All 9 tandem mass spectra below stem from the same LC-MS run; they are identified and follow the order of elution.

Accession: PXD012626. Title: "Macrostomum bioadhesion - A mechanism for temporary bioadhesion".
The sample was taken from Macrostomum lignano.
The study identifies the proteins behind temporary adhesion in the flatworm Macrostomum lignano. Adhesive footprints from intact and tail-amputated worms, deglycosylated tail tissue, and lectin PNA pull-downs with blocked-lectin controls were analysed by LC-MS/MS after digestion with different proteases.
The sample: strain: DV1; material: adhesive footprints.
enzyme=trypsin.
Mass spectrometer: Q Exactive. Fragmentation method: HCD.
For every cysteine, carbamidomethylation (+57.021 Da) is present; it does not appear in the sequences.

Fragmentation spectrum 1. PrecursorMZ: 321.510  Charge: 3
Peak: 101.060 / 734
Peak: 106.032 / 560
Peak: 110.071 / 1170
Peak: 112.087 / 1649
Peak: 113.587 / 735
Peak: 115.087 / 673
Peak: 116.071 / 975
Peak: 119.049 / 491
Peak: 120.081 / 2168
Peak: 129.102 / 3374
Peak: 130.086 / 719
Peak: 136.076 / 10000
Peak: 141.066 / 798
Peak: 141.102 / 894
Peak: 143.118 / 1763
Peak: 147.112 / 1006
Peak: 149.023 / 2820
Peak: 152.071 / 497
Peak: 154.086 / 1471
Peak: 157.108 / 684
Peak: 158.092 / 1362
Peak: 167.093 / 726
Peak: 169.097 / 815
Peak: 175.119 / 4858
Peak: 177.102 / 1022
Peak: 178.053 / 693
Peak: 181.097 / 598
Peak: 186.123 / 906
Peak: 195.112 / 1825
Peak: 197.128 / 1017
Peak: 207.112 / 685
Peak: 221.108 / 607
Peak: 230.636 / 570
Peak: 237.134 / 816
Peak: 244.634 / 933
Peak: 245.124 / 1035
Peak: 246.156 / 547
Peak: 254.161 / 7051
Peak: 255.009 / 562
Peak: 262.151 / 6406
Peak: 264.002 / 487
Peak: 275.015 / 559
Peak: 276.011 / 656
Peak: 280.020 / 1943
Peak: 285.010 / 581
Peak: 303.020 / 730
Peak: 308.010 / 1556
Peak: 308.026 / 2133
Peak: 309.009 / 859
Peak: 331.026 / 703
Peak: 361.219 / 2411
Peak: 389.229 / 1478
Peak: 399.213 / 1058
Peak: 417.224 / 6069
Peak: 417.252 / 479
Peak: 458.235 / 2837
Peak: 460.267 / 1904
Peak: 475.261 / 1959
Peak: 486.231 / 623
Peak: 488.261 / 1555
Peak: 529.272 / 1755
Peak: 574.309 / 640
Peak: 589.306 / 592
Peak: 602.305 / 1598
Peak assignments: 136.076 (imm Y) | 254.161 (b2) | 262.151 (y2) | 417.224 (b3) | 175.119 (y1) | 458.235 (y4-NH3) | 361.219 (y3) | 475.261 (y4) | 460.267 (a4) | 529.272 (y5-NH3) | 112.087 (imm R-NH3) | 602.305 (b5) | 488.261 (b4) | 389.229 (a3) | 158.092 (y1-NH3) | 399.213 (b3-H2O) | 245.124 (y2-NH3) | 244.634 (b4²⁺) | 237.134 (b2-NH3) | 157.108 (y1-H2O) | 574.309 (a5)
Suggested sequence: RPYANVSR (99%)

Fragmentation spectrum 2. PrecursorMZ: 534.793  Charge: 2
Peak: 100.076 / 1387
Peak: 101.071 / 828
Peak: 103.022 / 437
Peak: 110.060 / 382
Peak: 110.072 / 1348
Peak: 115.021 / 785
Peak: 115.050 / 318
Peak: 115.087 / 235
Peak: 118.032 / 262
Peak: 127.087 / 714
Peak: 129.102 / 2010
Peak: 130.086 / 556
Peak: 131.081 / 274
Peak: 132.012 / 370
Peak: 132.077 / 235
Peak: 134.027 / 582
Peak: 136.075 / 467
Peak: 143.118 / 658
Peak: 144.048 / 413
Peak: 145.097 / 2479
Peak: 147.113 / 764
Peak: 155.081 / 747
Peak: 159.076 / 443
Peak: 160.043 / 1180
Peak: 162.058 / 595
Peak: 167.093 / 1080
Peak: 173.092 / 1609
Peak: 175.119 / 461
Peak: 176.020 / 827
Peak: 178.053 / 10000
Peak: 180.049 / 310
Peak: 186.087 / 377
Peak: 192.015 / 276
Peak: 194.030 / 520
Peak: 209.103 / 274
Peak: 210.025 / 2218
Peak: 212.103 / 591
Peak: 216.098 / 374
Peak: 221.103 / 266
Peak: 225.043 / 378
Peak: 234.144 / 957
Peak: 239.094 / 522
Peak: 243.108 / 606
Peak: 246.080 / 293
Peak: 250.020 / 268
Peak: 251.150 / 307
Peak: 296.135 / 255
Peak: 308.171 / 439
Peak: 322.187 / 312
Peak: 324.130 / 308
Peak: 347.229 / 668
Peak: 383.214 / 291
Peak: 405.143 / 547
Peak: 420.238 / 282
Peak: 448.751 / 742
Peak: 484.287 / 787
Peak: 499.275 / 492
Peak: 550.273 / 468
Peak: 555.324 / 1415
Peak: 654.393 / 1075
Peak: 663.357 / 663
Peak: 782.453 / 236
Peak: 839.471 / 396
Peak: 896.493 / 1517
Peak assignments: 145.097 (a2) | 129.102 (y1-H2O) | 173.092 (b2) | 896.493 (y9) | 555.324 (y5) | 110.072 (imm H) | 654.393 (y6) | 234.144 (y2) | 101.071 (imm Q) | 484.287 (y4) | 147.113 (y1) | 155.081 (b2-H2O) | 448.751 (y9²⁺) | 347.229 (y3) | 243.108 (internal-GGQ) | 212.103 (b3-H2O) | 130.086 (y1-NH3) | 499.275 (y10²⁺) | 308.171 (internal-VAH) | 839.471 (y8) | 216.098 (internal-TGG) | 322.187 (internal-AHL) | 383.214 (y7-NH3²⁺) | 420.238 (y8²⁺) | 782.453 (y7)
Suggested sequence: ATGGQVAHLSK (99%)

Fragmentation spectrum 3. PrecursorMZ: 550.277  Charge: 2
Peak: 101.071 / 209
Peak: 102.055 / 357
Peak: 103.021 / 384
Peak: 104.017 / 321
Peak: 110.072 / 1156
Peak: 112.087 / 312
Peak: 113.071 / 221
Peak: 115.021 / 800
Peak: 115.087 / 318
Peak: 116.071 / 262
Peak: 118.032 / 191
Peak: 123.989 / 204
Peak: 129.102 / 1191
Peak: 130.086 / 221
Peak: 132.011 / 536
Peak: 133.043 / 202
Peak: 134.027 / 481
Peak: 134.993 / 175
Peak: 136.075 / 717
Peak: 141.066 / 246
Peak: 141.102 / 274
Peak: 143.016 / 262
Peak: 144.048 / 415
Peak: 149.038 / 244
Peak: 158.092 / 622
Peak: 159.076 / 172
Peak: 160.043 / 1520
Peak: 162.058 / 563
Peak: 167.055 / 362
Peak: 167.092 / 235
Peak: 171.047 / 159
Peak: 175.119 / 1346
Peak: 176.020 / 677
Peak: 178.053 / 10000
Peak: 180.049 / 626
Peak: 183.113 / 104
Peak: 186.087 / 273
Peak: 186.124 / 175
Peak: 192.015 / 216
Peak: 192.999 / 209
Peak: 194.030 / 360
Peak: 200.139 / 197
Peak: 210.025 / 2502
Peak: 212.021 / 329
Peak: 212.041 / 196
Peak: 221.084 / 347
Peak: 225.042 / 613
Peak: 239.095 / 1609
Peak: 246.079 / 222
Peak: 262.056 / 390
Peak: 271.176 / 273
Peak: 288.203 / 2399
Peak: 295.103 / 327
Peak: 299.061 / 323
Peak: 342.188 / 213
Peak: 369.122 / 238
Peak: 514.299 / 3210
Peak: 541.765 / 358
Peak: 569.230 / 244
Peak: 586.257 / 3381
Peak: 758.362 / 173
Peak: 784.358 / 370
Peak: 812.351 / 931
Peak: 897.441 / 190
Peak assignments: 586.257 (b5) | 514.299 (y4) | 288.203 (y2) | 175.119 (y1) | 812.351 (b7) | 158.092 (a2) | 784.358 (a7) | 541.765 (p-NH3²⁺) | 102.055 (imm E) | 112.087 (imm R-NH3) | 271.176 (y2-NH3) | 186.087 (b2) | 569.230 (b5-NH3) | 342.188 (b3) | 897.441 (y7-NH3) | 758.362 (y6)
Suggested sequence: NAREDPELR (98%)

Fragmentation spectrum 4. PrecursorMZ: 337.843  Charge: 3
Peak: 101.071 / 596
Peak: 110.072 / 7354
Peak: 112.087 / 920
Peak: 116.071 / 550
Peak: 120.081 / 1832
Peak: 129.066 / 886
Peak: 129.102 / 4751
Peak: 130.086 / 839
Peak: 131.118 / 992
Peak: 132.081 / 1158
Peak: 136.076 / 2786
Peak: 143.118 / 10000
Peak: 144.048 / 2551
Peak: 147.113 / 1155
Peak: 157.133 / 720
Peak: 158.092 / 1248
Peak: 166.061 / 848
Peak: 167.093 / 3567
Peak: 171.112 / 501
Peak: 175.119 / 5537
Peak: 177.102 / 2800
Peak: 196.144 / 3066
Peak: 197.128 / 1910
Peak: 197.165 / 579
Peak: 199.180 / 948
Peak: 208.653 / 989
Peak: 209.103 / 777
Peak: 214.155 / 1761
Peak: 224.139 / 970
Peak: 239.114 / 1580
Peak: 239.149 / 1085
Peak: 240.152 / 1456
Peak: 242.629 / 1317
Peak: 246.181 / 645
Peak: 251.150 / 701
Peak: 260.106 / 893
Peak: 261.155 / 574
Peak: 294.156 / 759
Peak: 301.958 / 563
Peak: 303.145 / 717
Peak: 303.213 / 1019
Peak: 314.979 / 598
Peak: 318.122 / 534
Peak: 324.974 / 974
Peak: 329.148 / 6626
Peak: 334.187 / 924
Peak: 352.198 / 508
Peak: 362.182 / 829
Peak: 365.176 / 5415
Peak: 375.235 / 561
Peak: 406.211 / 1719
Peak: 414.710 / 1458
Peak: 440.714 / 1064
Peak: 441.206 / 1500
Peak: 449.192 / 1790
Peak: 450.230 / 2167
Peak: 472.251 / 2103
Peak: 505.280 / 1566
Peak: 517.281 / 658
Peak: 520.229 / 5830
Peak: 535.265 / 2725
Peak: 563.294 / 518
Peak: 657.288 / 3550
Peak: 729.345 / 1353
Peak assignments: 110.072 (imm H) | 329.148 (y5²⁺) | 520.229 (y4) | 175.119 (y1) | 657.288 (y5) | 449.192 (y3) | 214.155 (a2) | 441.206 (y7-NH3²⁺) | 158.092 (y1-NH3) | 224.139 (b2-H2O) | 112.087 (imm R-NH3) | 101.071 (imm Q) | 318.122 (y2-NH3)
Suggested sequence: IQIHANCR (98%)

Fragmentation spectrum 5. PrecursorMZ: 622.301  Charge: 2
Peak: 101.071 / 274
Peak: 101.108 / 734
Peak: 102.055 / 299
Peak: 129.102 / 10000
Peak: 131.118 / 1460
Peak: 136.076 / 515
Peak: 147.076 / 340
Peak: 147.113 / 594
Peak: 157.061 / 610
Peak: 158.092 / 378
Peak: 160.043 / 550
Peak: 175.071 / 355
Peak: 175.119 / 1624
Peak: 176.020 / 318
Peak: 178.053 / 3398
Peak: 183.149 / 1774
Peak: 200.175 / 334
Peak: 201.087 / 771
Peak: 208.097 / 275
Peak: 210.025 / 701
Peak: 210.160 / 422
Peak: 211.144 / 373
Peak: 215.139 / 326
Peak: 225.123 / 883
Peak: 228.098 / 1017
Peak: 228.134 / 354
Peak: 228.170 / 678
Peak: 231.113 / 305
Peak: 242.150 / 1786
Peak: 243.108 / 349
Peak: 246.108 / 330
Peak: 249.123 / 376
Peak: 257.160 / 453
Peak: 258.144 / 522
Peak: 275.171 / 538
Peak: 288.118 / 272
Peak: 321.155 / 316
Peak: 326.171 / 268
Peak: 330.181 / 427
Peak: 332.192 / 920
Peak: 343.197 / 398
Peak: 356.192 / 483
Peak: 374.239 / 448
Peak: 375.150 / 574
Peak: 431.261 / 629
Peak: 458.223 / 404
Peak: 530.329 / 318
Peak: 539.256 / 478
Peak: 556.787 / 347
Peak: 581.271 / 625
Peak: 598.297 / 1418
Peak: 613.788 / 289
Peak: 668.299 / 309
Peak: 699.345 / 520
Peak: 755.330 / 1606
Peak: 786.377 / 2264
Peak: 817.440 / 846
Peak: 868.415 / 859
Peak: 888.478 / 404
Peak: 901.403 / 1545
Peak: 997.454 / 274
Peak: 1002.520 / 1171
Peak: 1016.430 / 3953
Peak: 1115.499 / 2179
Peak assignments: 1016.430 (y8) | 786.377 (y6) | 1115.499 (y9) | 175.119 (y1) | 901.403 (y7) | 598.297 (y4) | 101.108 (a1) | 228.170 (b2) | 581.271 (y4-NH3) | 699.345 (y5) | 136.076 (imm Y) | 210.160 (b2-H2O) | 458.223 (b4) | 343.197 (b3) | 158.092 (y1-NH3) | 211.144 (b2-NH3) | 200.175 (a2) | 321.155 (y2-NH3) | 613.788 (p-NH3²⁺) | 326.171 (b3-NH3)
Suggested sequence: KVDDSTPYYR (99%)
Likely interfering peptide: IQNAGTEVVNAK, charge 2, m/z 622.34; its peaks: 147.113 (y1) | 242.150 (b2) | 332.192 (y3) | 356.192 (b3) | 431.261 (y4) | 530.329 (y5) | 817.440 (y8) | 888.478 (y9) | 1002.520 (y10)

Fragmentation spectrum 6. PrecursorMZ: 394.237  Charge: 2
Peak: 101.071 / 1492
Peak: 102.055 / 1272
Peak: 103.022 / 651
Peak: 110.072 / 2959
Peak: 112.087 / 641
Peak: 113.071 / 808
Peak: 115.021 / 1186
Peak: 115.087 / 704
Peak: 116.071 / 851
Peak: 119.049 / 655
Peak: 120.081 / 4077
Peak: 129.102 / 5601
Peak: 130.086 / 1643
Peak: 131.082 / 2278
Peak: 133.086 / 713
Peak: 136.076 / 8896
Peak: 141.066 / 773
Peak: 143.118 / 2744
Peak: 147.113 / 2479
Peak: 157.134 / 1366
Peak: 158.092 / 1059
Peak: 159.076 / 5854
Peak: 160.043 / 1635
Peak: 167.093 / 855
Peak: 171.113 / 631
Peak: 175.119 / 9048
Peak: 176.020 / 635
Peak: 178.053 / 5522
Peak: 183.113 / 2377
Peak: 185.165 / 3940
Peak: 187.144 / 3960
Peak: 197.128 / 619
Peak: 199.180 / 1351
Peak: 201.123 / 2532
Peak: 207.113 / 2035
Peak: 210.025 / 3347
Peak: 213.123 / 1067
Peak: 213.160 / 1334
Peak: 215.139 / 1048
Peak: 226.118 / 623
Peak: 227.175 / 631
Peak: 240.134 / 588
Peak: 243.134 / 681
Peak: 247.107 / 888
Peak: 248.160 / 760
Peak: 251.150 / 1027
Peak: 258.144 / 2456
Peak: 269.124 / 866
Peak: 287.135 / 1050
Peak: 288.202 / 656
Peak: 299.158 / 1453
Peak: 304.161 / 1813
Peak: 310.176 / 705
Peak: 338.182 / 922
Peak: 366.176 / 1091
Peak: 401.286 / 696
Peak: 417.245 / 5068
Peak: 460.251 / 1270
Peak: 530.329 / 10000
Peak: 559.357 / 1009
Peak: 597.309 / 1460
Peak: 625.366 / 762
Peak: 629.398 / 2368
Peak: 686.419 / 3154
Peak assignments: 530.329 (y4) | 175.119 (y1) | 159.076 (b2) | 417.245 (y3) | 686.419 (y6) | 258.144 (b3) | 629.398 (y5) | 131.082 (a2) | 304.161 (y2) | 102.055 (imm E) | 158.092 (y1-NH3) | 287.135 (y2-NH3) | 141.066 (b2-H2O) | 112.087 (imm R-NH3) | 240.134 (b3-H2O)
Suggested sequence: TGVLIER (99%)

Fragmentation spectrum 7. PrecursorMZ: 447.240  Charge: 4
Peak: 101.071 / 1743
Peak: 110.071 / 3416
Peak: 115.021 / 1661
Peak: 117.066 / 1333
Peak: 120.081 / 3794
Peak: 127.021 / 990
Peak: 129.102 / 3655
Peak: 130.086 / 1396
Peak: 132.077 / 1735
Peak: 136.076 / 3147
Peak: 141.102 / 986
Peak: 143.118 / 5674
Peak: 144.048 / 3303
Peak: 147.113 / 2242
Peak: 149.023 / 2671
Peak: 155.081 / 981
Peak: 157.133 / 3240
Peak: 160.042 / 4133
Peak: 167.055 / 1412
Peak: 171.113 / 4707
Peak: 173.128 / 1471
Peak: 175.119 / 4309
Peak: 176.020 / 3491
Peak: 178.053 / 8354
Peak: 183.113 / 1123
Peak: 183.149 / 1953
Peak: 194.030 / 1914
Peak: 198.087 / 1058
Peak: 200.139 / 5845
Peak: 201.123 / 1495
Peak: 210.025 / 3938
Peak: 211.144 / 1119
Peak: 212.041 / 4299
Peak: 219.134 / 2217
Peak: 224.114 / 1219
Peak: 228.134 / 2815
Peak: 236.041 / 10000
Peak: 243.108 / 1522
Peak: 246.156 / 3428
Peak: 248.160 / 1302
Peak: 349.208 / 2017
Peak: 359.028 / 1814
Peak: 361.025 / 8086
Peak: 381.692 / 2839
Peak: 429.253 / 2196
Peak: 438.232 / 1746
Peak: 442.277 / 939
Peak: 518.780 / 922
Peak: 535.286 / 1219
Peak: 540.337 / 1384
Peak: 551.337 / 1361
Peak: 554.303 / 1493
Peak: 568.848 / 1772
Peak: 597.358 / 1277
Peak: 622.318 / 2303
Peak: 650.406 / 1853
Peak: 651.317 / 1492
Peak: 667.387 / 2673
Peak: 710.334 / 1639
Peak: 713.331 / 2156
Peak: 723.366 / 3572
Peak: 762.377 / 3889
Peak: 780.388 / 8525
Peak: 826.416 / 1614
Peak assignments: 143.118 (a2) | 171.113 (b2) | 175.119 (y1) | 762.377 (b15-NH3²⁺) | 246.156 (y2) | 110.071 (imm H) | 713.331 (y6) | 826.416 (y7) | 651.317 (b7) | 518.780 (y9²⁺)
Suggested sequence: VATAHGNVPLLNTHDAR (90%)

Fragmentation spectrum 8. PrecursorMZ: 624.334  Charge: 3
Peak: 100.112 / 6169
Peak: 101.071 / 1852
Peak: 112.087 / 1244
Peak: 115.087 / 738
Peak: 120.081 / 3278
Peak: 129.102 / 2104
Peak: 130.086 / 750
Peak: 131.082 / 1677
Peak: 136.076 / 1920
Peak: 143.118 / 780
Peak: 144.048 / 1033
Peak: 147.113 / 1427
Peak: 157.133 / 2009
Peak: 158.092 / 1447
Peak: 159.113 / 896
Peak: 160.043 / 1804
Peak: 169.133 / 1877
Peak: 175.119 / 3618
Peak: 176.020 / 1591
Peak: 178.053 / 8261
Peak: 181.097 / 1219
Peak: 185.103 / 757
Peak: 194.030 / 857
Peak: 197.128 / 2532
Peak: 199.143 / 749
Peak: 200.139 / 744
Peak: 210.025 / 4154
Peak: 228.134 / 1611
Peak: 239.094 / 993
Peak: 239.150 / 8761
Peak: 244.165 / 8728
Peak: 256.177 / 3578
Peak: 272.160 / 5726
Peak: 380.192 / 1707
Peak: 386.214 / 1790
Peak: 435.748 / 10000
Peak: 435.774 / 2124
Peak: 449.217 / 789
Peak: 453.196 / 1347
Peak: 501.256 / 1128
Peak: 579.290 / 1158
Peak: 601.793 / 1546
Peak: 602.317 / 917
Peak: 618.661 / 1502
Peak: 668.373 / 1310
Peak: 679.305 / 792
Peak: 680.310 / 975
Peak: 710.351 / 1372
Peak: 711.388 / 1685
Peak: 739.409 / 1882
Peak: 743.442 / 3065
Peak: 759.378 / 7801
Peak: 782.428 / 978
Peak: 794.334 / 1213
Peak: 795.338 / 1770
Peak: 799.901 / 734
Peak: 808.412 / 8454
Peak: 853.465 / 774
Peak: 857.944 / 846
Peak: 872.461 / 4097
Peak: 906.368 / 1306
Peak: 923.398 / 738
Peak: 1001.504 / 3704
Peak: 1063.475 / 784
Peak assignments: 435.748 (y8²⁺) | 239.150 (b2-NH3) | 808.412 (y15²⁺) | 1001.504 (b9) | 175.119 (y1) | 256.177 (b2) | 120.081 (b2-NH3²⁺) | 739.409 (b7) | 386.214 (y3) | 711.388 (y6-NH3) | 618.661 (p-NH3³⁺) | 158.092 (y1-NH3) | 710.351 (y13²⁺) | 668.373 (b6) | 112.087 (imm R-NH3) | 501.256 (b9²⁺) | 782.428 (y7-NH3) | 602.317 (y11²⁺) | 853.465 (y8-NH3) | 799.901 (y15-NH3²⁺)
Suggested sequence: VRPVSEAFDAASVRPNR (90%)

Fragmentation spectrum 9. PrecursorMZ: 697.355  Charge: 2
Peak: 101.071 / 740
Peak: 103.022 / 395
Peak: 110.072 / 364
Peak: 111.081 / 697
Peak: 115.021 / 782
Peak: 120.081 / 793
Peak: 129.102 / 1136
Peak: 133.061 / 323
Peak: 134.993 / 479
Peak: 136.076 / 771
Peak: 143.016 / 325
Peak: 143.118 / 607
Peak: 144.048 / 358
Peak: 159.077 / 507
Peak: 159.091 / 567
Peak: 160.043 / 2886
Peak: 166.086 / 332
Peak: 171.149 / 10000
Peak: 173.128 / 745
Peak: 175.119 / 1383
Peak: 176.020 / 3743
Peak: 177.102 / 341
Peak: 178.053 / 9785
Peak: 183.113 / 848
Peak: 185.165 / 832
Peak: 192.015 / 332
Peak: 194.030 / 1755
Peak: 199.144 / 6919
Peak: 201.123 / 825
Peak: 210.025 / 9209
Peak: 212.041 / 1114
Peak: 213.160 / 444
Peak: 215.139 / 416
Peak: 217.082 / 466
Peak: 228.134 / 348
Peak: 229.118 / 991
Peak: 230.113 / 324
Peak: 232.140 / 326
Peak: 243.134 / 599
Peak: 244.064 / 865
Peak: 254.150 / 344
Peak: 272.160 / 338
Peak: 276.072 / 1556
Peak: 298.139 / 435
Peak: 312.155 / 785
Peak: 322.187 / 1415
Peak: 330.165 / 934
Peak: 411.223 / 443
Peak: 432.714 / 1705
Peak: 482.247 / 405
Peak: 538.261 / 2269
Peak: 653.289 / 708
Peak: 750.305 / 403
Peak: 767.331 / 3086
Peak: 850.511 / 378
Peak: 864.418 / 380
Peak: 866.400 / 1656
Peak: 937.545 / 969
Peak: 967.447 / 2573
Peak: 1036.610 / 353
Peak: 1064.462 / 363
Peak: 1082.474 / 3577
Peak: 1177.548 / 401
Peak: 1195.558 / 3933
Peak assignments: 171.149 (a2) | 199.144 (b2) | 1195.558 (y10) | 1082.474 (y9) | 767.331 (y6) | 967.447 (y8) | 538.261 (y4) | 866.400 (y7) | 322.187 (y2) | 175.119 (y1) | 229.118 (internal-LD) | 330.165 (internal-LDT) | 183.113 (internal-TV-H2O) | 185.165 (internal-VL-CO) | 201.123 (internal-TV) | 120.081 (imm F) | 312.155 (internal-LDT-H2O) | 173.128 (internal-TV-CO) | 653.289 (y5) | 217.082 (internal-DT) | 213.160 (internal-VL) | 750.305 (y6-NH3) | 1177.548 (y10-H2O) | 1064.462 (y9-H2O)
Suggested sequence: VVLDTVNDSEFR (90%)